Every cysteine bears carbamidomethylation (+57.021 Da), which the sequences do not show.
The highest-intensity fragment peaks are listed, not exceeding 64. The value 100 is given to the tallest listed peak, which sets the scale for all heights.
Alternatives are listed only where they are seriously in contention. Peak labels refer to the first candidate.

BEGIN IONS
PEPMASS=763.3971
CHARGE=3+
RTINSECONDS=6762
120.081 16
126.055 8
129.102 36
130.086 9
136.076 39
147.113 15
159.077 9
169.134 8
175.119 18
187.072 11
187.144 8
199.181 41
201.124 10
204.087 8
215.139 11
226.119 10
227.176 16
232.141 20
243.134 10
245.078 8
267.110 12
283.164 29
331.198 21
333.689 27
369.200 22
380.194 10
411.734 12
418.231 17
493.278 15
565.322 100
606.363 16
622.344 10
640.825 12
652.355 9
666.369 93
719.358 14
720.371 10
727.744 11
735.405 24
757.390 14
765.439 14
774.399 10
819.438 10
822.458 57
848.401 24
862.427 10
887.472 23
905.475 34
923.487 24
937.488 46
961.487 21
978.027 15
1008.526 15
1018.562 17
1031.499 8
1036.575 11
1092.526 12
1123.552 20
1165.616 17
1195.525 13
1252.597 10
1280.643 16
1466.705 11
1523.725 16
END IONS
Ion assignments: {"175.119": "y1", "232.141": "y2", "369.200": "y3", "565.322": "y5", "283.164": "y5++", "666.369": "y6", "333.689": "y6++", "765.439": "y7", "822.458": "y8", "411.734": "y8++", "937.488": "y9", "1008.526": "y10", "1123.552": "y11", "1252.597": "y12", "1031.499": "y19++", "227.176": "b2", "493.278": "b4", "606.363": "b5", "735.405": "b6", "923.487": "b8", "1036.575": "b9", "1165.616": "b10", "1280.643": "b11", "640.825": "b11++", "1466.705": "b13", "1523.725": "b14", "862.427": "b16++", "905.475": "b8-H2O", "1018.562": "b9-H2O", "199.181": "a2", "757.390": "parent-H2O+++", "159.077": "int. DA-CO", "187.072": "int. DA", "187.144": "int. TL-CO", "201.124": "int. VT", "215.139": "int. TL", "243.134": "int. IE", "245.078": "int. ED", "267.110": "int. EH", "380.194": "int. IEH"}
What it could be:
  IIEHLESTLEDADGVTPVHGR 99%
Modified residues: none; Formula: C98H158N28O35; Precursor error: +10.9 ppm; Intensity explained: 70%; Cleavages seen: 16 of 20; Protein match: 26S proteasome non-ATPase regulatory subunit 13 (693113, Q2F5J1); Residues: 142-162; Protein's organism: Bombyx mori; Measured neutral mass: 2287.169 Da; Residues whose order the peaks leave open: E3-H4, S7-T8, P17-V18

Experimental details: This one is from Bombyx mori. The sample: extract: HILIC glycopeptide enrichment, trypsin in-solution digest. The proteins underwent trypsin digestion. Instrument = Q Exactive HF; fragmentation = HCD.